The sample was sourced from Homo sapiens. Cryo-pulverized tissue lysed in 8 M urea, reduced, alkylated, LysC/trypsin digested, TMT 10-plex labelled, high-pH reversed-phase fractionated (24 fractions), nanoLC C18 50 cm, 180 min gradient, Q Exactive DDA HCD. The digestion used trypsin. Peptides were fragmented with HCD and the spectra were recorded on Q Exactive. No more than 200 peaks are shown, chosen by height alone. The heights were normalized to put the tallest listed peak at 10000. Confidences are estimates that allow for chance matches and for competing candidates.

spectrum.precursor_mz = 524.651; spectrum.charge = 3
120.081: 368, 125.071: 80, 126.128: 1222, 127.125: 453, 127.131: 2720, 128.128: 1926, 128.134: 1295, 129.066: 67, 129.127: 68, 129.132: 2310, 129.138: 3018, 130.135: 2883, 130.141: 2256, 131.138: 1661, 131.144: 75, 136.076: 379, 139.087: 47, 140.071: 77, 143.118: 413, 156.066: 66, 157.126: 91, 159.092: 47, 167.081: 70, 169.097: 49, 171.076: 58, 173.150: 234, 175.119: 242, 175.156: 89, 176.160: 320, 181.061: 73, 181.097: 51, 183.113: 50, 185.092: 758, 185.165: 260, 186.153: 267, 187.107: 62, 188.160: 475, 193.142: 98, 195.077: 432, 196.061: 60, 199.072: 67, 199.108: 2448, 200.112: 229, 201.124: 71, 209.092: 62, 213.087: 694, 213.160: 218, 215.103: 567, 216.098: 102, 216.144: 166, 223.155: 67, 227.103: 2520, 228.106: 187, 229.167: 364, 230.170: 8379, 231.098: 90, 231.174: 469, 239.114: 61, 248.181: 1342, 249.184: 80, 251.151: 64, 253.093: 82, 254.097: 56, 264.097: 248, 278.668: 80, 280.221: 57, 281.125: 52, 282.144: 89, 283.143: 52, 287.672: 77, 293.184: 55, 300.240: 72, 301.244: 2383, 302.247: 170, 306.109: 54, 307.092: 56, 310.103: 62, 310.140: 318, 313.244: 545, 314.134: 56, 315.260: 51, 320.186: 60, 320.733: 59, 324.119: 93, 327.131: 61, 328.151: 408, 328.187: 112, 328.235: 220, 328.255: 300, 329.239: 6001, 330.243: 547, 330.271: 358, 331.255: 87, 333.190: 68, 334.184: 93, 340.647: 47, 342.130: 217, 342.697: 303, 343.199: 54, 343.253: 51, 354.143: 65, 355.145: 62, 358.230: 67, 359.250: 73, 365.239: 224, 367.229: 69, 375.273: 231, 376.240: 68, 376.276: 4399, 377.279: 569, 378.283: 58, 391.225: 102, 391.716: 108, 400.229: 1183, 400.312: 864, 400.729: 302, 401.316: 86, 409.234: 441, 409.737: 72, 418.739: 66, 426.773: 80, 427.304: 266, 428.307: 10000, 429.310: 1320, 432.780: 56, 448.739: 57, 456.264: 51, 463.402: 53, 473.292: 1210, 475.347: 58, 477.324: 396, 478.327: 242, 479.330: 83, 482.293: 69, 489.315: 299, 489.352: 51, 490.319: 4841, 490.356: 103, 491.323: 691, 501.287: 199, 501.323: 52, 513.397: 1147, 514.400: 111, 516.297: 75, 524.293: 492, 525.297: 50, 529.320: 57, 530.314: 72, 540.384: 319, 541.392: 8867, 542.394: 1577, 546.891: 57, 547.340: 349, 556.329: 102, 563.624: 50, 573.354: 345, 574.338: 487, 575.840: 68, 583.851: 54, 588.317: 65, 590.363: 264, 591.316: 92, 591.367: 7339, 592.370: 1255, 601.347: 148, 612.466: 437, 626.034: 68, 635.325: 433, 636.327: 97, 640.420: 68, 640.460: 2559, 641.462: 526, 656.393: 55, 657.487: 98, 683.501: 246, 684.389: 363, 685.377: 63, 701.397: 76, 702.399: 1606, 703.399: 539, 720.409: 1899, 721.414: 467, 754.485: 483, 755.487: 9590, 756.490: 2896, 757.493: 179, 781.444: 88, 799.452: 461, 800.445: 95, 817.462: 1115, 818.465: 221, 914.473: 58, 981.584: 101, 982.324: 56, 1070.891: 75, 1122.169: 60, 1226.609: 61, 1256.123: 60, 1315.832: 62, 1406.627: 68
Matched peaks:
mz,ion
376.276,y1 +K[TMT6plex]
490.319,y2 +N
591.367,y3 +T
720.409,y4 +E
817.462,y5 +P
409.234,y5(2+)
329.239,b1 +[TMT6plex]-V
428.307,b2 +V
541.392,b3 +I
640.460,b4 +V
755.487,b5 +D
981.584,b7 +PE
359.250,y1-NH3
473.292,y2-NH3
573.354,y3-H2O
574.338,y3-NH3
287.672,y3-NH3(2+)
702.399,y4-H2O
799.452,y5-H2O
400.229,y5-H2O(2+)
914.473,y6-H2O
301.244,a1
400.312,a2
513.397,a3
612.466,a4
185.092,DP-CO internal
185.165,VI-CO internal
187.107,VD-CO internal
199.108,PE-CO internal
209.092,PE-H2O internal
213.087,DP internal
213.160,VI internal
215.103,VD internal
216.098,TN internal
227.103,PE internal
231.098,ET internal
310.140,PET-H2O internal
324.119,DPE-H2O internal
328.151,PET internal
328.187,IVD internal
342.130,DPE internal
230.170,cleaved tag
126.128,reporter ion
127.125,reporter ion
127.131,reporter ion
128.128,reporter ion
128.134,reporter ion
129.127,reporter ion
129.132,reporter ion
129.138,reporter ion
130.135,reporter ion
130.141,reporter ion
131.138,reporter ion
131.144,reporter ion
200.112,PE-CO internal+i
228.106,PE internal+i
231.174,cleaved tag+i
302.247,a1+i
330.243,b1+i
377.279,y1+i
378.283,y1+2i
400.729,y5-H2O(2+)+i
401.316,a2+i
409.737,y5(2+)+i
429.310,b2+i
491.323,y2+i
514.400,a3+i
542.394,b3+i
592.370,y3+i
641.462,b4+i
703.399,y4-H2O+i
721.414,y4+i
756.490,b5+i
757.493,b5+2i
818.465,y5+i
Possible identities:
1. [TMT6plex]-VVIVDPETNK[TMT6plex]	very strong
Modified residues: a TMT 6/10/11-plex tag on the N-terminus and a TMT 6/10/11-plex tag on K10 | Chemical formula: C65[13C]8H124N14[15N]2O21 | Bonds covered: 9 of 9 | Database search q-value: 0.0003 | Protein's organism: Homo sapiens | Order taken from the database: none